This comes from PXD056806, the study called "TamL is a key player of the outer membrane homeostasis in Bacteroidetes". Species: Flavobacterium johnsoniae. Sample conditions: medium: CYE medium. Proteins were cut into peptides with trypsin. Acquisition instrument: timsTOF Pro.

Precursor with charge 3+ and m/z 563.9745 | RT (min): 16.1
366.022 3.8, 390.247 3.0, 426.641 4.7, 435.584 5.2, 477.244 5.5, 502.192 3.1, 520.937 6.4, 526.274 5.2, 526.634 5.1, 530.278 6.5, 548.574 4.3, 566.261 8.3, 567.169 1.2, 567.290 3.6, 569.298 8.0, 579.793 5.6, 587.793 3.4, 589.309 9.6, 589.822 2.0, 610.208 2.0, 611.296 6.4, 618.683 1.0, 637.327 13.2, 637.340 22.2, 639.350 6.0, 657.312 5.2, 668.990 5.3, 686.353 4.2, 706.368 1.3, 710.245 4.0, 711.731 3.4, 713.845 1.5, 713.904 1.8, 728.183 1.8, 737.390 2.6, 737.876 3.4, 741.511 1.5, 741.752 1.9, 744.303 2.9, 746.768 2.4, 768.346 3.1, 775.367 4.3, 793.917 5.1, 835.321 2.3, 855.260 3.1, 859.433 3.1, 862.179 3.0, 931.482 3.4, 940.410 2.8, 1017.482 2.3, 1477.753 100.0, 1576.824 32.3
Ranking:
1. IVGFVDKNNQNASKR [firm]
Chemical formula: C72H120N24O23
Theoretical neutral mass: 1688.8958 Da
Precursor mass error: +3.5 ppm
Backbone bonds with an ion: 7 of 14
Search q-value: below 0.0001
Residues the ladder does not order: G3-F4, N8-A12, S13-R15
Matched peaks:
390.247 → y3
530.278 → y9 2+
587.793 → y10 2+
637.340 → y11 2+
686.353 → y6-NH3
931.482 → y8
1477.753 → y13
1576.824 → y14